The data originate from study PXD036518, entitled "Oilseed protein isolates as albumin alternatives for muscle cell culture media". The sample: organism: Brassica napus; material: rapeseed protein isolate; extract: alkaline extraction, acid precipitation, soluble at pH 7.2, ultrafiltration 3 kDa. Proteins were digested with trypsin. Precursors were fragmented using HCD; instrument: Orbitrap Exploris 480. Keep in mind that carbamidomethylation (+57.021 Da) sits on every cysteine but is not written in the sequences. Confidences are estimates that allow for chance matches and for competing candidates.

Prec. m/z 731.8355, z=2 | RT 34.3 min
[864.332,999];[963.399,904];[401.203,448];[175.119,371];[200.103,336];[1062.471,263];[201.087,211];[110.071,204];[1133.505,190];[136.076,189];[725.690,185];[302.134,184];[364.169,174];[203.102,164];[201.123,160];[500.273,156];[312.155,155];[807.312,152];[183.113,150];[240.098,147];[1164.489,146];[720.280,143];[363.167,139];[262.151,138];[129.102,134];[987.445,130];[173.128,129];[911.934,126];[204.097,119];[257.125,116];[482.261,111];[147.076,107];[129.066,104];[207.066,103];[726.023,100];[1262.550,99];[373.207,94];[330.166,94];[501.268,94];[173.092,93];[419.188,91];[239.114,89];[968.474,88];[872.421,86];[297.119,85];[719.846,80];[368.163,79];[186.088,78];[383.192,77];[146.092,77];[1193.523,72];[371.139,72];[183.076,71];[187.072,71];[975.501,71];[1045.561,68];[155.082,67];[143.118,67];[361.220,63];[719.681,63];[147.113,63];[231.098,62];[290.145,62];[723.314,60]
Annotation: 175.119 is y1; 290.145 is y2; 419.188 is y3; 720.280 is y6; 807.312 is y7; 864.332 is y8; 963.399 is y9; 1062.471 is y10; 1133.505 is y11; 1262.550 is y12; 201.123 is b2; 330.166 is b3; 401.203 is b4; 500.273 is b5; 183.113 is b2-H2O; 312.155 is b3-H2O; 383.192 is b4-H2O; 482.261 is b5-H2O; 173.128 is a2; 373.207 is a4; 173.092 is internal-EA-CO; 183.076 is internal-EA-H2O; 187.072 is internal-GE; 201.087 is internal-EA; 203.102 is internal-TE-CO; 231.098 is internal-TE; 302.134 is internal-TEA
Top hit: VTEAVVGSGEDEDR (99%)
PTMs: none | Calculated mass: 1461.6583 Da | Mass error: -1.3 ppm | Matched intensity: 58% | Observed mass: 1461.656 Da | Order not shown by the fragments: V1-T2, G9-D11